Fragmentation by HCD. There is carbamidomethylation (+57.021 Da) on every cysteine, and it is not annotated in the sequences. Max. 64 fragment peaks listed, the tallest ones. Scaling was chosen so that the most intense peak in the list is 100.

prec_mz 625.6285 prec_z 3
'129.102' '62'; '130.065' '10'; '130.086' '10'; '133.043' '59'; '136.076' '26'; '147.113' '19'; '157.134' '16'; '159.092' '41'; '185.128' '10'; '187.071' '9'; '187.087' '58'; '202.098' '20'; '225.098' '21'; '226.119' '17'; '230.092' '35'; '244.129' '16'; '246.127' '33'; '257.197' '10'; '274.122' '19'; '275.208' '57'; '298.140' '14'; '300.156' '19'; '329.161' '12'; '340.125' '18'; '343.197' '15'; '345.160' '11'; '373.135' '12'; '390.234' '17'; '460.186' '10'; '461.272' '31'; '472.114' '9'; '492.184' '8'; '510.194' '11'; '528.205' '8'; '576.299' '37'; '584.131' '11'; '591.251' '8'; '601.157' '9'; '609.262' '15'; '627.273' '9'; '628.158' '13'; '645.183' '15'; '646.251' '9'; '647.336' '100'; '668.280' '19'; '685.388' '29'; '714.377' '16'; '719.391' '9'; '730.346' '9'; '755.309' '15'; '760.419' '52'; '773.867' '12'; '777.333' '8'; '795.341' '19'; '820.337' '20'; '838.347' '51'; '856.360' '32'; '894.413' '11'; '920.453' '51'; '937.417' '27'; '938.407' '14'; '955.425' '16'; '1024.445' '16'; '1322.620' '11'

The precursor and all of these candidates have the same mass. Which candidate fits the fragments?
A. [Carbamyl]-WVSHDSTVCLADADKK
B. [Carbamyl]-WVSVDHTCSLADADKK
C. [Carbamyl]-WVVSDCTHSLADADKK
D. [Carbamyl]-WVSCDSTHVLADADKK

Best fit: A
The b and y ion matches total 17 for A, 11 for B, 10 for C and 11 for D.

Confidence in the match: 99%
Assignments:
y1-H2O	129.102
y1-NH3	130.086
imm. C(cam)	133.043
y1	147.113
int. LA-CO	157.134
imm. W	159.092
int. LA	185.128
int. AD	187.071
a1	202.098
int. SH	225.098
b1	230.092
int. DK	244.129
int. CL-CO	246.127
y2-H2O	257.197
int. CL	274.122
y2	275.208
int. LAD	300.156
b2	329.161
int. SHD	340.125
int. CLA	345.160
int. ADAD	373.135
y3	390.234
int. CLAD	460.186
y4	461.272
y5	576.299
y6	647.336
b5	668.280
y13²⁺	730.346
b6	755.309
y7	760.419
y14²⁺	773.867
b7-H2O	838.347
b7	856.360
y8	920.453
b8-H2O	937.417
b8	955.425
y12	1322.620